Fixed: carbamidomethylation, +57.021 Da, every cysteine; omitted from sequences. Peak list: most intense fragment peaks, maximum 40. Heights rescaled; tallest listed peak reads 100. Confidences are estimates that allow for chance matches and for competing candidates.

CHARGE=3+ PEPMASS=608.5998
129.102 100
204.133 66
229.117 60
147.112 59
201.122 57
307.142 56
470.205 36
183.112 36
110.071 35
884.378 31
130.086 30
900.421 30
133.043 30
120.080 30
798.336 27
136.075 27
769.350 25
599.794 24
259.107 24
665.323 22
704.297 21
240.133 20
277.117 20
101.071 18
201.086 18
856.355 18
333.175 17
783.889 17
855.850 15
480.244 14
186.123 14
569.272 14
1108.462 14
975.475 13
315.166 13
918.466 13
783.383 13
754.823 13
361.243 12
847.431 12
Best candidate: LDSTNANSHEGEVYCK [0.99]
Mods: only the fixed ones; Calculated mass: 1822.7792 Da; Precursor mass error: -0.9 ppm; Matched intensity: 58%; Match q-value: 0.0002; From protein: Cysteine and glycine-rich protein 1-like (LOC116306377, A0A6P8IYN5); Residues: 183-198; Residues whose order the peaks leave open: N5-N7, S8-H9, E10-E12
Peak identities: {"110.07": "imm H", "129.10": "y1-H2O", "130.09": "y1-NH3", "133.04": "imm C(cam)", "136.08": "imm Y", "147.11": "y1", "201.12": "a2", "229.12": "b2", "307.14": "y2", "470.21": "y3", "569.27": "y4", "704.30": "y12++", "754.82": "y13++", "798.34": "y14++", "855.85": "y15++", "856.36": "y15++ isotope", "884.38": "y7", "1108.46": "y9"}

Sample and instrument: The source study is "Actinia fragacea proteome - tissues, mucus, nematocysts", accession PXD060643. organism=Actinia fragacea. Recorded for this sample: extract: SDT buffer protein extract, trypsin digest. Enzyme used for proteolysis: trypsin. Instrument = Q Exactive HF.